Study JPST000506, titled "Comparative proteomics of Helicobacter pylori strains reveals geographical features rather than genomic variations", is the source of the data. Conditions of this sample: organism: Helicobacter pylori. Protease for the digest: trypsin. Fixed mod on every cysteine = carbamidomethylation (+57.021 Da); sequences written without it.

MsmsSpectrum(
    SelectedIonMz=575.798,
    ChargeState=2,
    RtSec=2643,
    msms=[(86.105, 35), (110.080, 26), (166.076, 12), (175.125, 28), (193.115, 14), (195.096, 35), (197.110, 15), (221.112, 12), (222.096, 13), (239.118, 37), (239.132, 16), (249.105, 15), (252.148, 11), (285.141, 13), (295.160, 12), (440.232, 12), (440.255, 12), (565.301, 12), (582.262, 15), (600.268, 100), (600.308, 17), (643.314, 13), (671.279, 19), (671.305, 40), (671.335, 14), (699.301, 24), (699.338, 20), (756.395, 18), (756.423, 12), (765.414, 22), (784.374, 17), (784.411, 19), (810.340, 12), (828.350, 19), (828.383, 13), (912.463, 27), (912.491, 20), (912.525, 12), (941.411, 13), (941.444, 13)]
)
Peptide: THFSLSTTTR, 0.90
Modified residues: none
Chemical formula: C49H79N15O17
Calculated monoisotopic mass: 1149.5778 Da
Neutral mass: 1149.581 Da
Order taken from the database: T1-H2, S4-L5, S6-R10
Peak assignments: 239.118 b2+; 565.301 y5+; 765.414 y7+; 912.491 y8+